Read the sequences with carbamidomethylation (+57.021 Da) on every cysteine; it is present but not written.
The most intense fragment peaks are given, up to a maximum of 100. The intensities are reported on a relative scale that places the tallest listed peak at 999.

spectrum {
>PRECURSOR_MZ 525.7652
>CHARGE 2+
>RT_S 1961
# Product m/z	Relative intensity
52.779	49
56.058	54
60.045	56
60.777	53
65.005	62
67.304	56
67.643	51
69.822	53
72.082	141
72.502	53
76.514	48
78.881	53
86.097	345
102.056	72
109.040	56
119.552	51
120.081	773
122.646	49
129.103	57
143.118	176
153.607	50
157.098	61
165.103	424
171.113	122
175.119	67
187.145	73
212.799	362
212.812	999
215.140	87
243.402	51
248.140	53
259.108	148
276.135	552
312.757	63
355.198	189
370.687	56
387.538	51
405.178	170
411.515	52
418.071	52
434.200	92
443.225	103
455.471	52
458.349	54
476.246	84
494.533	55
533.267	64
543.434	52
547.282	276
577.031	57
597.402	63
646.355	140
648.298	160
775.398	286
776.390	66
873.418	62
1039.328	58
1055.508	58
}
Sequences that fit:
  FQEVAEATR | 99%
Calculated monoisotopic mass: 1049.5142 Da
Precursor error: +1.6 ppm
Intensity explained: 37%
Cleavages seen: 5 of 8
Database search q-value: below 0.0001
Residues the ladder does not order: F1-Q2, E6-T8
Assigned peaks:
mz,ion
72.082,V immonium
102.056,E immonium
120.081,F immonium
175.119,y1
248.140,a2
259.108,b2-NH3
276.135,b2
405.178,b3
443.225,y8-H2O++
476.246,y4
547.282,y5
646.355,y6
775.398,y7

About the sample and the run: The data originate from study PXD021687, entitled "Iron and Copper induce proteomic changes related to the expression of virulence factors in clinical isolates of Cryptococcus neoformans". Sample organism: Cryptococcus neoformans VNI. Conditions of this sample: strain: clinical isolate 2807 (VNI); material: cytoplasmic protein extract of yeast cells; medium: minimal medium. Digestion: trypsin. For these measurements the instrument was Q Exactive HF.